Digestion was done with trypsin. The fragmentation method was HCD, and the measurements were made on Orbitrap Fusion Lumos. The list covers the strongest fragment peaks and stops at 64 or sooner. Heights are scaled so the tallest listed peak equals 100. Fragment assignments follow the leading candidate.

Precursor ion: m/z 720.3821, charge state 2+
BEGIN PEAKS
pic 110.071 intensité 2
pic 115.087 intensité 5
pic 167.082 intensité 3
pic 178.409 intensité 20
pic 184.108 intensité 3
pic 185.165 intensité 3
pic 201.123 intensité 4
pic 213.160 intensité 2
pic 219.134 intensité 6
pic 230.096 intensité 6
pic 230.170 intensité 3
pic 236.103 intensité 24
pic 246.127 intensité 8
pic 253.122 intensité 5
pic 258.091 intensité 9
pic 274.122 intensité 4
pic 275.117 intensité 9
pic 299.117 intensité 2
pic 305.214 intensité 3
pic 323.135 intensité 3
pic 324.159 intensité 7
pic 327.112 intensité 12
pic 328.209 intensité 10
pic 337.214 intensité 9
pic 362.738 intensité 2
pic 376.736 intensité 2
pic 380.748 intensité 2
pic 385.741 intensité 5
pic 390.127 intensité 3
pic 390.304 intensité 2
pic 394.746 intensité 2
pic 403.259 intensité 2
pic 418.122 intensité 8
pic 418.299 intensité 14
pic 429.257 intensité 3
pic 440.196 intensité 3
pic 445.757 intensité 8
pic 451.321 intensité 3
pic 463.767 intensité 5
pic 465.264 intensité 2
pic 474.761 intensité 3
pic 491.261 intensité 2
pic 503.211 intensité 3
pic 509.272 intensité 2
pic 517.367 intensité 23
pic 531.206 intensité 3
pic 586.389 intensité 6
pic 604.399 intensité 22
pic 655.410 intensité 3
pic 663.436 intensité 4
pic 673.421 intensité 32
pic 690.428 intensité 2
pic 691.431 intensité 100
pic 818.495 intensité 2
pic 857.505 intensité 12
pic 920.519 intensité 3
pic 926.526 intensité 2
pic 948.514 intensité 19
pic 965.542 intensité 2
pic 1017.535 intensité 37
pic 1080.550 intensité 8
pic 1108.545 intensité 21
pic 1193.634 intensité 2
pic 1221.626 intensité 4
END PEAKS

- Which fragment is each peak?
  185.165 is internal-IV-CO, 201.123 is y2-H2O, 213.160 is internal-IV, 219.134 is y2, 230.096 is internal-PC[Carbamidomethyl]-CO, 246.127 is internal-C[Carbamidomethyl]I-CO, 258.091 is internal-PC[Carbamidomethyl], 274.122 is internal-C[Carbamidomethyl]I, 305.214 is cleaved tag, 390.304 is a1, 418.122 is internal-PC[Carbamidomethyl]C[Carbamidomethyl], 418.299 is b1, 517.367 is b2, 531.206 is internal-PC[Carbamidomethyl]C[Carbamidomethyl]I, 586.389 is b3-H2O, 604.399 is b3, 663.436 is a4, 673.421 is b4-H2O, 691.431 is b4, 920.519 is a6, 948.514 is b6, 1080.550 is a7, 1108.545 is b7, 1193.634 is a8, 1221.626 is b8

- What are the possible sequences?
  [TMTpro]-LVSSPC[Carbamidomethyl]C[Carbamidomethyl]IVT
ID confidence: almost certain, 99%

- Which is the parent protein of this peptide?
  Heat shock protein HSP 90-beta (HSP90AB1, P08238), residues 584 to 593 (shared; other genes: 1).